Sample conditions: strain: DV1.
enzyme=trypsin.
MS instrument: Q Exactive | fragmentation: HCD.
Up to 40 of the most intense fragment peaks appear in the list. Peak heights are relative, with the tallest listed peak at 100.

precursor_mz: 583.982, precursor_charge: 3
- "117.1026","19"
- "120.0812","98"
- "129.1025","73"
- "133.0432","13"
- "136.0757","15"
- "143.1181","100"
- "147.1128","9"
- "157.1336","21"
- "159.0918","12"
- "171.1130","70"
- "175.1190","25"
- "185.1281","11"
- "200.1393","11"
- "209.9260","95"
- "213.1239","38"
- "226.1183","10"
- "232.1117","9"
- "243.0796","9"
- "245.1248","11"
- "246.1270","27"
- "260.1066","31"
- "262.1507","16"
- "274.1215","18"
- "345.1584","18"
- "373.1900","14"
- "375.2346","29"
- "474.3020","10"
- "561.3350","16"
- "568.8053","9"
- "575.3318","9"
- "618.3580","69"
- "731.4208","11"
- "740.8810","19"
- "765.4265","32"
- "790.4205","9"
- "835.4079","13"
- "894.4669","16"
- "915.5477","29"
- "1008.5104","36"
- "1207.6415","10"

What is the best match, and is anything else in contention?
AVVC[Carbamidomethyl]LAKNEFGSVISR
Assignment confidence: high

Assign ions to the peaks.
120.0812 [imm. F] | 133.0432 [imm. C(cam)] | 143.1181 [a(2)] | 157.1336 [internal LA-28] | 171.1130 [b(2)] | 175.1190 [y(1)] | 185.1281 [internal LA] | 200.1393 [internal AK] | 232.1117 [internal VC[Carbamidomethyl]-28] | 245.1248 [y(2)-17] | 246.1270 [internal C[Carbamidomethyl]L-28] | 260.1066 [internal VC[Carbamidomethyl]] | 262.1507 [y(2)] | 274.1215 [internal C[Carbamidomethyl]L] | 345.1584 [internal C[Carbamidomethyl]LA] | 373.1900 [internal VC[Carbamidomethyl]L] | 375.2346 [y(3)] | 474.3020 [y(4)] | 561.3350 [y(5)] | 568.8053 [y(10)^2+] | 618.3580 [y(6)] | 740.8810 [y(13)^2+] | 765.4265 [y(7)] | 790.4205 [y(14)^2+] | 894.4669 [y(8)] | 1008.5104 [y(9)] | 1207.6415 [y(11)]

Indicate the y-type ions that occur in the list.
y1, y2, y3, y4, y5, y6, y7, y8, y9, y10, y11, y13 and y14.

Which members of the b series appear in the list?
b2.

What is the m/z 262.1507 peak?
m/z 262.1507 represents y(2), namely the last 2 residues (SR), charge 1+.

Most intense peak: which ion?
At m/z 143.1181: a(2), corresponding to the first 2 residues (AV), charge 1+, minus CO.